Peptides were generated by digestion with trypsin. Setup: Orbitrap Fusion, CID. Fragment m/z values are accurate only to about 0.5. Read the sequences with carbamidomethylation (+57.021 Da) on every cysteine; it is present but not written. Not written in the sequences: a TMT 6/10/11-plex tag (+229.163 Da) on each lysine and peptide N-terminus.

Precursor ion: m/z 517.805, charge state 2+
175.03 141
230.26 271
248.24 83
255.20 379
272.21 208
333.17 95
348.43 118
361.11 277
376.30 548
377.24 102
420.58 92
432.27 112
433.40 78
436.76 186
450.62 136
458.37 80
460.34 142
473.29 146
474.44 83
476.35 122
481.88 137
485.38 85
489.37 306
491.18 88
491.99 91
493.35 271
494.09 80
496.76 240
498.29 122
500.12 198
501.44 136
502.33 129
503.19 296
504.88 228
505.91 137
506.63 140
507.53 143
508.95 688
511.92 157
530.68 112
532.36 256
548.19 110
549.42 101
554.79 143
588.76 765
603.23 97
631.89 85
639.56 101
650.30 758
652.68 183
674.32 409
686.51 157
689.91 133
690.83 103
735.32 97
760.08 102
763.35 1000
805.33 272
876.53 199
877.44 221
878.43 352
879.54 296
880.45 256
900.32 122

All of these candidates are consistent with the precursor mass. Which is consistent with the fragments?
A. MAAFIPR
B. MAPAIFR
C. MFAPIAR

The peptide is MAAFIPR (A). Matched b and y ion counts: 10 for A, 6 for B and 3 for C.

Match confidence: 0.99
Annotated peaks: 175.03 = y1; 272.21 = y2; 532.36 = y4; 603.23 = y5; 674.32 = y6; 361.11 = b1; 432.27 = b2; 503.19 = b3; 650.30 = b4; 763.35 = b5; 333.17 = a1; 508.95 = prec-H2O^2